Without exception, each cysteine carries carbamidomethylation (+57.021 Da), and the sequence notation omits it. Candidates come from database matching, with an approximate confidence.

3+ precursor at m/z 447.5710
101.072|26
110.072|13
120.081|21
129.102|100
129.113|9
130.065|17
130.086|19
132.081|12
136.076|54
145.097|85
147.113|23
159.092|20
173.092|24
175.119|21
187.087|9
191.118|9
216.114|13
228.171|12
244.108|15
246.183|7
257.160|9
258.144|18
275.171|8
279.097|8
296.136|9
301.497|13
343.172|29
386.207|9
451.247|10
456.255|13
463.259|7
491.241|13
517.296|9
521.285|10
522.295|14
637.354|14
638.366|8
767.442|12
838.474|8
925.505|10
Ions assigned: 129.102: y1-18, 145.097: a2, 101.072: immonium Q, 173.092: b2, 147.113: y1, 159.092: immonium W, 130.086: y1-17, 258.144: y2-17, 110.072: immonium H, 767.442: y6, 925.505: y8, 257.160: y2-18, 517.296: y4, 386.207: y3-18, 296.136: int SAH, 275.171: y2, 838.474: y7, 463.259: y8^2+
Proposed peptide: TAGWSAHILEQK
Reliability: 99%
Alternative assignments: none
PTMs: none
Calculated monoisotopic mass: 1339.6884 Da
Explained intensity: 55%
Backbone bonds with an ion: 7 of 11
From protein: citrate synthase (unknown stereospecificity) (OGH68_15845, A0ABY6I728)
Position in protein: 324-335
Neutral mass: 1339.691 Da
Residues the ladder does not order: T1-A2, G3-W4, H7-I8, L9-E10

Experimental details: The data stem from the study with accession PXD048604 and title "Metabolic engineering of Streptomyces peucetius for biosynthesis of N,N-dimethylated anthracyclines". Species sampled: Streptomyces peucetius subsp. caesius. The industrial Streptomyces peucetius strain G001 was engineered with aclarubicin and rhodomycin pathway genes and a dnrS deletion to produce N,N-dimethylated anthracyclines. Label-free quantitative proteomics of the engineered strain MAG304, grown in E1 medium and harvested after 2, 3 or 4 days, was used to check whether the P450 DoxA is abundant enough. Protease used: trypsin. Fragmentation was carried out by HCD, with Q Exactive HF as the instrument.